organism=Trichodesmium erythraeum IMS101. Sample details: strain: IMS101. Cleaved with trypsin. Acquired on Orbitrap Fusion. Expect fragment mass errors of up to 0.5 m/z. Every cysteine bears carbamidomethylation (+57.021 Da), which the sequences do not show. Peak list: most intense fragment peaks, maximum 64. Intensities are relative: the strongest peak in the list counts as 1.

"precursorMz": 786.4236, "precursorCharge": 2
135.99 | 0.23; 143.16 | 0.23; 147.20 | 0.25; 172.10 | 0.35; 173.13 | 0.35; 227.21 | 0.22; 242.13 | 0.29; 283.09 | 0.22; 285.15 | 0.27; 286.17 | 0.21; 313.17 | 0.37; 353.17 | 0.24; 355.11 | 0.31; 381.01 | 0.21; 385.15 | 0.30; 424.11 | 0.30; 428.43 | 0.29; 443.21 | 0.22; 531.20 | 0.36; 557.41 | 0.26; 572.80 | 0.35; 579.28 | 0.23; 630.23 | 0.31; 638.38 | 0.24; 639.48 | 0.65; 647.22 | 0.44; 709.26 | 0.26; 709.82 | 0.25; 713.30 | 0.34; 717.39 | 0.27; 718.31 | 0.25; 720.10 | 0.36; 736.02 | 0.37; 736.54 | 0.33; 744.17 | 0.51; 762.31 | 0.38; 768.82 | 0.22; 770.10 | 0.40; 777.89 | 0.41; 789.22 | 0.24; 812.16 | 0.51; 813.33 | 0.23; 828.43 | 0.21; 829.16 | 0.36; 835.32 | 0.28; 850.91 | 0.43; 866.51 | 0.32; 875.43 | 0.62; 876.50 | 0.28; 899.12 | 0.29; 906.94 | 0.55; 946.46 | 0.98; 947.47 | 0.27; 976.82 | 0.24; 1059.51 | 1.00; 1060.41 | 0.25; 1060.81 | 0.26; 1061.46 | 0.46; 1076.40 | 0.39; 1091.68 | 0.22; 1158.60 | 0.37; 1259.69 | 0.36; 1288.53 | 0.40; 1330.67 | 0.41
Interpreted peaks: 1059.51 is y10 | 946.46 is y9 | 875.43 is y8 | 647.22 is y6 | 1330.67 is y13 | 762.31 is y7 | 1158.60 is y11 | 313.17 is b3 | 1259.69 is y12 | 630.23 is y12^2 or y6-17 | 242.13 is b2 | 876.50 is y8 M+1 | 285.15 is a3 | 947.47 is y9 M+1 | 1060.41 is y10 M+1
Best match: LQATVLAIDQETGGR - confident
Calculated monoisotopic mass: 1570.8315 Da
Explained intensity: 30%
Protein match: S-adenosylmethionine:tRNA ribosyltransferase-isomerase (queA, Q118B2)
Protein positions: 124-138
Organism: Trichodesmium erythraeum
Residues the ladder does not order: L1-Q2, Q10-R15